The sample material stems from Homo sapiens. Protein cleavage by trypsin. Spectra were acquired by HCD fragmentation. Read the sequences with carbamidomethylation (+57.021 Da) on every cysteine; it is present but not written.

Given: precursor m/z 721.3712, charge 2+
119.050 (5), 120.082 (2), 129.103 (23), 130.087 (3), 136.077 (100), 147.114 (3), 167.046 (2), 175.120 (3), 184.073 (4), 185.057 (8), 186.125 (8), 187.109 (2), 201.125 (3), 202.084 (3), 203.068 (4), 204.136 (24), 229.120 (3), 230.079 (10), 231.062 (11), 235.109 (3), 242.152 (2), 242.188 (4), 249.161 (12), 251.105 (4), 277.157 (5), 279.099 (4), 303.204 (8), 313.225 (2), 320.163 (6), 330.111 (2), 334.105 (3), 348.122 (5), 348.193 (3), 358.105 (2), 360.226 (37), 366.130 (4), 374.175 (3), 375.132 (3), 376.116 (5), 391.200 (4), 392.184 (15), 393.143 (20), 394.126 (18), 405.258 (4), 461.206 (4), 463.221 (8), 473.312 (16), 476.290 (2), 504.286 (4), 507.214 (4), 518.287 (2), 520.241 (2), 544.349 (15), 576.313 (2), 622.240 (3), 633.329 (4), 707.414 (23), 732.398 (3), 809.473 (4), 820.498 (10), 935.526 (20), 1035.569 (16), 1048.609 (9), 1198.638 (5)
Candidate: N[+0.9840]DYLDIYAIGVGK
Probability correct: 99%
Other contenders: none close
Mods: deamidation on N1
Molecular formula: C66H100N14O22
Theoretical neutral mass: 1440.7137 Da
Source protein: Complement C2 (C2, P06681)
Species: Homo sapiens
Peak assignments: 129.103 = y_1-H2O, 130.087 = y_1-NH3, 136.077 = imm. Y, 147.114 = y_1, 186.125 = y_2-H2O, 187.109 = y_2-NH3, 201.125 = int LD-CO, 203.068 = a_2, 204.136 = y_2, 229.120 = int LD, 231.062 = b_2, 235.109 = int YA, 242.152 = int AIG, 249.161 = int YL-CO, 251.105 = int DY-CO, 277.157 = int YL, 279.099 = int DY, 303.204 = y_3, 348.193 = int IYA, 360.226 = y_4, 366.130 = a_3, 376.116 = b_3-H2O, 392.184 = int DYL, 394.126 = b_3, 463.221 = int DIYA, 473.312 = y_5, 507.214 = b_4, 544.349 = y_6, 622.240 = b_5, 707.414 = y_7, 820.498 = y_8, 935.526 = y_9, 1048.609 = y_10